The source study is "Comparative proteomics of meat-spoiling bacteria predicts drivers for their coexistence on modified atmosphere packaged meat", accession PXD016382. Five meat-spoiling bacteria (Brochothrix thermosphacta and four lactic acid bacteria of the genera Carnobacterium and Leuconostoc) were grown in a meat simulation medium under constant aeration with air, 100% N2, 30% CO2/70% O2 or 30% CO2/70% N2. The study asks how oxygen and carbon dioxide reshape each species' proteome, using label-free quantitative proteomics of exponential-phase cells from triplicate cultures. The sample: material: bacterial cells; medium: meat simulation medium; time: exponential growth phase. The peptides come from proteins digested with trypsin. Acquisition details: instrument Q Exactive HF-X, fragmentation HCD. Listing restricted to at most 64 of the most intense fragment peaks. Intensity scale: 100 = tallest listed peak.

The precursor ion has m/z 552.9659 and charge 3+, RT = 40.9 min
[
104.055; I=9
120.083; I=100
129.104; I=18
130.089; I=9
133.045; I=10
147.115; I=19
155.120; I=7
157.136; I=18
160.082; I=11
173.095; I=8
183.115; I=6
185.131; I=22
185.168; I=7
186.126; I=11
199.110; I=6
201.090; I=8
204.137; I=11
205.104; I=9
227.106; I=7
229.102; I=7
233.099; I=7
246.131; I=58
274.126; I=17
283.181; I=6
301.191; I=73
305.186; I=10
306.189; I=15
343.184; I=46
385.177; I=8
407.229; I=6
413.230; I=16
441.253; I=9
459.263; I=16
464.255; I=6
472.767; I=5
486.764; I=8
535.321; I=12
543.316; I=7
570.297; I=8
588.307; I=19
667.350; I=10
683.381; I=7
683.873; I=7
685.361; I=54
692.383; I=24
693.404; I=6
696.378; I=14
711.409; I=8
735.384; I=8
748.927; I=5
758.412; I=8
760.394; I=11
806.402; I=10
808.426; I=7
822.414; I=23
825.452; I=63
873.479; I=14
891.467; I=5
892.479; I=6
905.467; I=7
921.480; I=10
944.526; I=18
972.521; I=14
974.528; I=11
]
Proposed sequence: C[+57.0215]LIRPANFPEGTPGK - confident, 99%
Modifications: carbamidomethylation on C1
Formula: C73H117N21O21S
Error: +18.4 ppm
Matched intensity: 70%
Bond coverage: 11 of 14
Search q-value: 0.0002
Precursor neutral mass: 1655.876 Da
Order not fixed by the main ion series: I3-R4, P5-A6, G11-T12
Peak annotations: 147.115 is y1+, 204.137 is y2+, 301.191 is y3+, 459.263 is y5+, 588.307 is y6+, 685.361 is y7+, 343.184 is y7++, 692.383 is y13++, 748.927 is y14++, 274.126 is b2+, 543.316 is b4+, 711.409 is b6+, 825.452 is b7+, 413.230 is b7++, 972.521 is b8+, 486.764 is b8++, 129.104 is y1-H2O+, 130.089 is y1-NH3+, 186.126 is y2-H2O+, 283.181 is y3-H2O+, 441.253 is y5-H2O+, 570.297 is y6-H2O+, 667.350 is y7-H2O+, 683.381 is y13-H2O++, 683.873 is y13-NH3++, 808.426 is b7-NH3+, 133.045 is a1+, 246.131 is a2+, 944.526 is a8+, 199.110 is TP internal, 227.106 is PE internal, 385.177 is PEGT internal, 120.083 is immonium F